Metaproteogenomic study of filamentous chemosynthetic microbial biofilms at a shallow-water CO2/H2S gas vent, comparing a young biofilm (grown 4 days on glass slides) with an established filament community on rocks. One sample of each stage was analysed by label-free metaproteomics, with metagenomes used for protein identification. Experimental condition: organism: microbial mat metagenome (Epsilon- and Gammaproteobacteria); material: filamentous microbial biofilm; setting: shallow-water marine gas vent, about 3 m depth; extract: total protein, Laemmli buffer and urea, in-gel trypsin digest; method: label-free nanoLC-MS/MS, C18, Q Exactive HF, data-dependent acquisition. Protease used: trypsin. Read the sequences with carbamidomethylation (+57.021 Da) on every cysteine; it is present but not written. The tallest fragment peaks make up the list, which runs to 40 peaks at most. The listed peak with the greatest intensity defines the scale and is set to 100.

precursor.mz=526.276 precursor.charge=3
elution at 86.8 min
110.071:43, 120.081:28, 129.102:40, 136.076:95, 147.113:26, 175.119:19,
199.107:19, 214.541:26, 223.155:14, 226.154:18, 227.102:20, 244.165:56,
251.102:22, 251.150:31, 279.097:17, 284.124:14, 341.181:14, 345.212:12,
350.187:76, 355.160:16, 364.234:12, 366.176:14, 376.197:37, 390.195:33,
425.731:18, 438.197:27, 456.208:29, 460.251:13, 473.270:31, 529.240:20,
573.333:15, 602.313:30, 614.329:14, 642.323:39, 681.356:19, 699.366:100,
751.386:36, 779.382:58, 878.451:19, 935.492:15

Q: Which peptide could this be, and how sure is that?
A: YDLHLHVPEGATPK
Conf.: confident

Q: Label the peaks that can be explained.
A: 110.07 immonium H; 129.10 y1-H2O+; 136.08 immonium Y; 147.11 y1+; 199.11 int. TP; 223.16 int. LH-CO; 226.15 y2-H2O+; 227.10 int. PE; 244.17 y2+; 251.10 a2+; 251.15 int. LH; 279.10 b2+; 284.12 int. PEG; 341.18 y7-H2O++; 345.21 y3+; 350.19 y7++; 355.16 int. PEGA; 364.23 int. LHL; 366.18 int. DLH; 390.20 b6++; 456.21 int. PEGAT; 473.27 y5+; 529.24 b4+; 602.31 y6+; 614.33 a5+; 642.32 b5+; 681.36 y7-H2O+; 699.37 y7+; 751.39 a6+; 779.38 b6+; 878.45 b7+; 935.49 y9+

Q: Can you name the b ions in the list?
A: b2, b4, b5, b6 and b7.

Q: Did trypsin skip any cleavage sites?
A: No site was missed.